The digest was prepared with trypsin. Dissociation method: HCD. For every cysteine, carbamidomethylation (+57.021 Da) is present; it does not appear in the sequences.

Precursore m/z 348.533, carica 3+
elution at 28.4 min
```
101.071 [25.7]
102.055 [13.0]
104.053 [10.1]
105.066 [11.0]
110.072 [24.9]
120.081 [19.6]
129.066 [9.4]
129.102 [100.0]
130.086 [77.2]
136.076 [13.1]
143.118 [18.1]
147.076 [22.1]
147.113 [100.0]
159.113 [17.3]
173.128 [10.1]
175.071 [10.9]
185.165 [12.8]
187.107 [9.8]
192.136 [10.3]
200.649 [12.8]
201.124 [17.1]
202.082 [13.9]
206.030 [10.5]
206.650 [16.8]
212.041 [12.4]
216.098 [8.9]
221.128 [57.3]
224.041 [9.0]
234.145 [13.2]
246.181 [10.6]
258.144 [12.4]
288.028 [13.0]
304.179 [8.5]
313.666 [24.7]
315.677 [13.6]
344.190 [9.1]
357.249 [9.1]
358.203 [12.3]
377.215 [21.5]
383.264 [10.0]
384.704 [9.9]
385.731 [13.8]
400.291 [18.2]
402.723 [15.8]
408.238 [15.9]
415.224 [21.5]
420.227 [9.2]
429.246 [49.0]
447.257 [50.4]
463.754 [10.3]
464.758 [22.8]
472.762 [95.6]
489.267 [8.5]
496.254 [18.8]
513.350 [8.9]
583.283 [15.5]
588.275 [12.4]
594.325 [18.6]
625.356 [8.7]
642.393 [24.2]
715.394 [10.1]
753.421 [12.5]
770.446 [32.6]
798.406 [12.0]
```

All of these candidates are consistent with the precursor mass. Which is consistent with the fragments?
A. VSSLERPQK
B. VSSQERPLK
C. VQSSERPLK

B fits best.

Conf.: 99%
Annotation:
147.113  y1
357.249  y3
513.350  y4
642.393  y5
770.446  y6
385.731  y6(2+)
429.246  y7(2+)
472.762  y8(2+)
187.107  b2
129.102  y1-H2O
130.086  y1-NH3
753.421  y6-NH3
377.215  y6-NH3(2+)
463.754  y8-H2O(2+)
159.113  a2
101.071  imm(Q)
102.055  imm(E)